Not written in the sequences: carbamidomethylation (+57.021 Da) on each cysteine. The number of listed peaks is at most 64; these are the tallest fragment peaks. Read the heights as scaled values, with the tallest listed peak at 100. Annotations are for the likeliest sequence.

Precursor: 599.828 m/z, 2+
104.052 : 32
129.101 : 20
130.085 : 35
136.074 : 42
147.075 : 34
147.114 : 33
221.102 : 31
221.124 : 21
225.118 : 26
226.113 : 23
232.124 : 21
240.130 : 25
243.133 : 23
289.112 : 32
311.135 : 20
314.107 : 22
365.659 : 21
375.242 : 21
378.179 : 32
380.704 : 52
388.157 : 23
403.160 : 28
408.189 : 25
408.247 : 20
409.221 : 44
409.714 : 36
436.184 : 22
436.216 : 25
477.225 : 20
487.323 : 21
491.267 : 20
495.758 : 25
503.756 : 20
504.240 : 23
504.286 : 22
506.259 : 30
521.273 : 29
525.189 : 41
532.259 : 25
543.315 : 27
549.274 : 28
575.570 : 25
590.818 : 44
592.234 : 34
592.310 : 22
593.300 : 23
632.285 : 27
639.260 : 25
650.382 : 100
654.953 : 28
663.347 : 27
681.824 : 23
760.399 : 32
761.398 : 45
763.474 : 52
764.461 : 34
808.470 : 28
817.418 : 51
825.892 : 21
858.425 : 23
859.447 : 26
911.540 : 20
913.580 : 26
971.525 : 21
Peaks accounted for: y1 = 147.114; y4 = 487.323; y5 = 650.382; y6 = 763.474; b3 = 289.112; b4 = 436.184; b5 = 549.274; y1-17 = 130.085; y8-17^2 = 504.286; a2 = 147.075; a4 = 408.189; a5 = 521.273; prec-18^2 = 590.818; Imm-Y = 136.074
Proposed peptides:
- SSNFLYLQVK: very strong
Modified residues: none
Formula: C56H87N13O16
Monoisotopic mass: 1197.6394 Da
Intensity explained: 28%
Cleavages seen: 5 of 9
Protein: Protein HTATIP2 (HTATIP2, Q9BUP3)
Position in protein: 138-147
Observed mass: 1197.641 Da

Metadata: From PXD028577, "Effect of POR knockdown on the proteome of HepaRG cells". The sample was prepared from Homo sapiens. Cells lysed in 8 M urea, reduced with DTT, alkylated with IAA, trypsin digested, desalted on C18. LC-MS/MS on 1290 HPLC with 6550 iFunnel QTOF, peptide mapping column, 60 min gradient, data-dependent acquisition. Sample details: strain: HepaRG; material: differentiated HepaRG cells; genotype: vector control. The proteins had been digested by trypsin. The measurements were made on 6550 iFunnel Q-TOF LC/MS.